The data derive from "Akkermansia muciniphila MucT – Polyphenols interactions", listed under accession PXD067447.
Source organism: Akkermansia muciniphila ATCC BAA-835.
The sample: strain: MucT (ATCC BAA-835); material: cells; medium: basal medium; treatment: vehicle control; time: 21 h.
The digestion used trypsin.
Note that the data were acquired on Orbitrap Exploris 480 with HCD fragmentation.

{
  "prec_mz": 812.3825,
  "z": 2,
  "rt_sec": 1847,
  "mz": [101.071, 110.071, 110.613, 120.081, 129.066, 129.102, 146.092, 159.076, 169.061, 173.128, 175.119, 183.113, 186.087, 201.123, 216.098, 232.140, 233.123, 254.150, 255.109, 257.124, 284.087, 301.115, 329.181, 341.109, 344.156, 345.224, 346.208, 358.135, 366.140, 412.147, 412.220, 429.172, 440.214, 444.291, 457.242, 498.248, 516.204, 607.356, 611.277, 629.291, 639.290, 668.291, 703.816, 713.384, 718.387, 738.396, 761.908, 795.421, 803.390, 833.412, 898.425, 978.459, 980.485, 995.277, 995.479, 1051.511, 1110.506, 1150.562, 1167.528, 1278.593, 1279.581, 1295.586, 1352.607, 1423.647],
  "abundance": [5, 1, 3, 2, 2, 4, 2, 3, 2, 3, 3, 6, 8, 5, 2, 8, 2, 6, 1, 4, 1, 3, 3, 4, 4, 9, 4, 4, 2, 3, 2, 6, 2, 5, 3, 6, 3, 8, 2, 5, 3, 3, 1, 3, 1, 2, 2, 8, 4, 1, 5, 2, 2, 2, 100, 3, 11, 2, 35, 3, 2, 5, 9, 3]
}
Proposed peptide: LSAGQGDPCGMYVLGR
Probability correct: 0.99
Mods: none
Cleavages seen: 14 of 15
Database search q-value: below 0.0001
Taxon: Akkermansia muciniphila
Peak labels: y1+ at 175.12, y2+ at 232.14, y3+ at 345.22, y4+ at 444.29, y5+ at 607.36, y6+ at 738.40, y7+ at 795.42, y8+ at 898.43, y9+ at 995.48, y9++ at 498.25, y10+ at 1110.51, y11+ at 1167.53, y12+ at 1295.59, y13+ at 1352.61, y14+ at 1423.65, b2+ at 201.12, b4+ at 329.18, b5+ at 457.24, b7+ at 629.29, y9-NH3+ at 978.46, y12-H2O++ at 639.29, y13-NH3++ at 668.29, y14-NH3++ at 703.82, b2-H2O+ at 183.11, b3-H2O+ at 254.15, b5-NH3+ at 440.21, b7-H2O+ at 611.28, a2+ at 173.13, internal-AG at 129.07, internal-SA at 159.08, internal-GQ at 186.09, internal-SAG at 216.10, internal-AGQ at 257.12, internal-QGD at 301.12, internal-SAGQ at 344.16, internal-GQGD at 358.14, Q immonium at 101.07
Looks chimeric with: GNTFAQIKTEDKDGYNAIQVAFDAQKESR, charge 4, m/z 811.90; its peaks: y6+ at 718.39, y7+ at 833.41, y8+ at 980.49, y9+ at 1051.51